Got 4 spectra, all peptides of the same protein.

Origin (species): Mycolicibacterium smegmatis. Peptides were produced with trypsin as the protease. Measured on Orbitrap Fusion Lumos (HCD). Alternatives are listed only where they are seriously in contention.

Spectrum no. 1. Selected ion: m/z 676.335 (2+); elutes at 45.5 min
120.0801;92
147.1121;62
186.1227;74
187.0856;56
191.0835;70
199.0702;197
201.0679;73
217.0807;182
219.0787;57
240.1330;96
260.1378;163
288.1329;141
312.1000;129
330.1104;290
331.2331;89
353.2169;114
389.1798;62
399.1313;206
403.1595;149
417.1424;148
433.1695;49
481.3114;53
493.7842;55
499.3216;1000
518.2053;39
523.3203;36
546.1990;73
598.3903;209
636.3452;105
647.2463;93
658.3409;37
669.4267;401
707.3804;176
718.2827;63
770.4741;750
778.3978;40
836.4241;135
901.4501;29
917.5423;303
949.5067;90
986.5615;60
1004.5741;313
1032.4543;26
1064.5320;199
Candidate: TWDLEAGYIQR
Probability correct: 0.99
What each peak is:
1064.5320 y(9)
707.3804 y(6)
260.1378 a(2)
403.1595 b(3)
288.1329 b(2)
836.4241 y(7)
636.3452 y(5)
949.5067 y(8)

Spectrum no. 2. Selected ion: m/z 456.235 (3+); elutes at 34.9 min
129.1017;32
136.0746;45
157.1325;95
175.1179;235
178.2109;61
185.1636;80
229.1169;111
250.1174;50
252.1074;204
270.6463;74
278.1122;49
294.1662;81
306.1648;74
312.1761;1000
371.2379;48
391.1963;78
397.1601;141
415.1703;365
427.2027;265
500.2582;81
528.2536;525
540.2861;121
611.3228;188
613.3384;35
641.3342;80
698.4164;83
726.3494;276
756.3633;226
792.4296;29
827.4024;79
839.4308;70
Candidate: HNYLLDAIDHR
Probability correct: 0.99
What each peak is:
312.1761 y(2)
528.2536 b(4)
415.1703 b(3)
726.3494 y(6)
427.2027 y(3)
175.1179 y(1)
756.3633 b(6)
252.1074 b(2)
611.3228 y(5)
397.1601 b(3)-H2O
540.2861 y(4)
229.1169 int. LD
294.1662 y(2)-H2O
500.2582 a(4)
641.3342 b(5)
827.4024 b(7)
391.1963 int. NYL
306.1648 y(5)++
270.6463 y(4)++
839.4308 y(7)
250.1174 int. NY-CO
278.1122 int. NY
136.0746 Imm-Y
613.3384 a(5)

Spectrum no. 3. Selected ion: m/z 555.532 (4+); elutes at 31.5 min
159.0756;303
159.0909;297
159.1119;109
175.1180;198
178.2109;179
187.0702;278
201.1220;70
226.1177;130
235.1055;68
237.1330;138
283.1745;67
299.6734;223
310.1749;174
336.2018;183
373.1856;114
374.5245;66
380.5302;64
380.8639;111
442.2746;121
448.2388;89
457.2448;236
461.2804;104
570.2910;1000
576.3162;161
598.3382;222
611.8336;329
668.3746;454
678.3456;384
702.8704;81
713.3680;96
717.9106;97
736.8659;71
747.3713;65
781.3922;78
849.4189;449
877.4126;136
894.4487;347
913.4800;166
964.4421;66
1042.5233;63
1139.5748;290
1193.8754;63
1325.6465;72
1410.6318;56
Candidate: GEVVHPQFWPESLDHTGKR
Probability correct: 0.99
What each peak is:
570.2910 y(10)++
849.4189 y(14)++
678.3456 y(17)+++
894.4487 b(8)
159.0756 a(2)
159.0909 Imm-W
1139.5748 y(10)
187.0702 b(2)
457.2448 y(8)++
299.6734 y(5)++
598.3382 y(5)
175.1180 y(1)
336.2018 int. VVH
913.4800 y(8)
237.1330 int. VH
877.4126 b(8)-NH3
226.1177 int. PQ
373.1856 int. PQF
461.2804 y(4)
713.3680 y(6)
448.2388 y(8)-H2O++
1325.6465 y(11)
736.8659 y(12)++
201.1220 int. SL
747.3713 b(7)
380.5302 y(10)+++
1042.5233 y(9)

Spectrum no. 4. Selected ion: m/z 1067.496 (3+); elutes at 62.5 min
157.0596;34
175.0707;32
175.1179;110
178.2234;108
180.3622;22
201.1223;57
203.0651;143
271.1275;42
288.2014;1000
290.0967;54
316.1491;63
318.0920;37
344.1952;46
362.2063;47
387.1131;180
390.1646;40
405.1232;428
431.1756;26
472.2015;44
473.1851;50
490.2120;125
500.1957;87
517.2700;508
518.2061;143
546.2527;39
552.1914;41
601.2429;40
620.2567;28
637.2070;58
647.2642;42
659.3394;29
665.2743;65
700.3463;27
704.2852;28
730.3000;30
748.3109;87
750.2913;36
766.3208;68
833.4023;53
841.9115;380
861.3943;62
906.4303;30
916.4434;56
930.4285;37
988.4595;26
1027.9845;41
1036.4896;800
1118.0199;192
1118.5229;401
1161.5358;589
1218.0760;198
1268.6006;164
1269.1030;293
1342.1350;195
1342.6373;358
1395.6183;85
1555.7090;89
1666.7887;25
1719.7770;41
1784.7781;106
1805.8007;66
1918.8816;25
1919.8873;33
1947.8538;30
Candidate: SDSDIFTLSYPYEPWTRPENVADGGDIR
Probability correct: 0.99
What each peak is:
288.2014 y(2)
1036.4896 y(18)++
1161.5358 y(20)++
517.2700 y(5)
405.1232 b(4)
1118.5229 y(19)++ isotope
841.9115 y(15)++
1342.6373 y(23)++ isotope
1269.1030 y(22)++ isotope
1218.0760 y(21)++
1342.1350 y(23)++
1118.0199 y(19)++
387.1131 b(4)-H2O
1268.6006 y(22)++
203.0651 b(2)
518.2061 b(5)
490.2120 a(5)
175.1179 y(1)
500.1957 b(5)-H2O
748.3109 b(7)-H2O
766.3208 b(7)
665.2743 b(6)
316.1491 int. SDI
861.3943 b(8)-H2O
201.1223 int. LS
916.4434 y(9)
290.0967 b(3)
833.4023 y(15)-NH3++
362.2063 int. IFT
344.1952 int. IFT-H2O
647.2642 b(6)-H2O
1027.9845 y(18)-NH3++
390.1646 int. PYE
318.0920 int. DSD
175.0707 a(2)
906.4303 y(16)++
700.3463 y(13)++
431.1756 int. DSDI

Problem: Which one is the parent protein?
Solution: Flavin-binding monooxygenase (MSMEI_1992, I7FI54).

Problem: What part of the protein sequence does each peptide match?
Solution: SDSDIFTLSYPYEPWTRPENVADGGDIR (62-89), GEVVHPQFWPESLDHTGKR (166-184), TWDLEAGYIQR (437-447), HNYLLDAIDHR (465-475).

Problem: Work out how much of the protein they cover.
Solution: 69 of 519 residues; coverage 13%.